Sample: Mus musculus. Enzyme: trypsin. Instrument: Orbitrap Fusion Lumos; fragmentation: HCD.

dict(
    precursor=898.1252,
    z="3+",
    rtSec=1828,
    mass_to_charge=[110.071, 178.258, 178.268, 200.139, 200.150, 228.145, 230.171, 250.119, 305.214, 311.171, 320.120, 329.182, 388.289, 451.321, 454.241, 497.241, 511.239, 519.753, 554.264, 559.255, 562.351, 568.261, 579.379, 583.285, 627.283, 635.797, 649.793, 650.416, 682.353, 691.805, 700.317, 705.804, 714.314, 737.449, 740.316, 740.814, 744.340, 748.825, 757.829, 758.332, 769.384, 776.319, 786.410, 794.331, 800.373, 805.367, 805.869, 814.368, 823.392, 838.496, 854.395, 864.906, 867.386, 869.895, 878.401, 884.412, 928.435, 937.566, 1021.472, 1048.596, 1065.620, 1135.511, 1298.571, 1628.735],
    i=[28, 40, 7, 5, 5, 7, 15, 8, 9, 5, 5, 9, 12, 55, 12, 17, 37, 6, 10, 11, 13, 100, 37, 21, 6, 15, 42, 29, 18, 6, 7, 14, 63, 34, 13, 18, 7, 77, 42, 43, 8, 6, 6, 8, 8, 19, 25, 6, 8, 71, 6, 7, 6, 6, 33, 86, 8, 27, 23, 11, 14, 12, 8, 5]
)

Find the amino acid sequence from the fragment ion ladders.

The precursor at m/z 898.1252 with charge 3+ has a neutral mass of 2691.354 Da.

y series, C-terminal residue first, counted from water plus a proton (19.018):
y1 451.321: +432.303 = K(+304.21)
y2 579.379: +128.058 = Q
y3 650.416: +71.037 = A
y4 737.449: +87.033 = S
y5 838.496: +101.047 = T
y6 937.566: +99.070 = V
y7 1065.620: +128.054 = Q
Delta (MH+ - last y): 1626.74 = a gap, left open

b-ion series, N-terminus onward, starting at 1.007 (a proton):
b2 228.145: +227.138 = a mass that would fit A + R, or L/I + N, or Q + V
b4 454.241: +226.096 = a mass that would fit E + P
b5 583.285: +129.044 = E
b6 682.353: +99.068 = V
b7 769.384: +87.031 = S
b8 884.412: +115.028 = D
b9 1021.472: +137.060 = H
b10 1135.511: +114.039 = N
b11 1298.571: +163.060 = Y

Between the cleavages of b 1298.571 and y 1065.620, by the precursor mass: 329.18 = a gap, left open

The steps fix (227.138 Da)(226.096 Da)EVSDHNY(329.18 Da)QVTSAQK[TMTpro], where a mass stands for residues that they leave open.

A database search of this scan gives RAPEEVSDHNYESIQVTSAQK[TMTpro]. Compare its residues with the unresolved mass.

227.138 = RA (calculated 227.138)
226.096 = PE (calculated 226.095)
329.18 = ESI (calculated 329.159)
The peptide's calculated mass is 2691.342 Da.

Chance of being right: 0.99
Labelled peaks: 110.071 is H immonium, 200.150 is a2, 228.145 is b2, 305.214 is intact tag, 311.171 is internal-SIQ-H2O, 329.182 is internal-SIQ, 451.321 is y1, 454.241 is b4, 511.239 is b9++, 559.255 is b10-H2O++, 562.351 is y2-NH3, 568.261 is b10++, 579.379 is y2, 583.285 is b5, 649.793 is b11++, 650.416 is y3, 682.353 is b6, 705.804 is b12-NH3++, 714.314 is b12++, 737.449 is y4, 748.825 is b13-H2O++, 757.829 is b13++, 758.332 is b13++ 13C, 769.384 is b7, 805.367 is b14-H2O++, 805.869 is b14-H2O++ 13C, 814.368 is b14++, 838.496 is y5, 867.386 is b8-NH3, 869.895 is b15-NH3++, 878.401 is b15++, 884.412 is b8, 937.566 is y6, 1021.472 is b9, 1048.596 is y7-NH3, 1065.620 is y7, 1135.511 is b10, 1298.571 is b11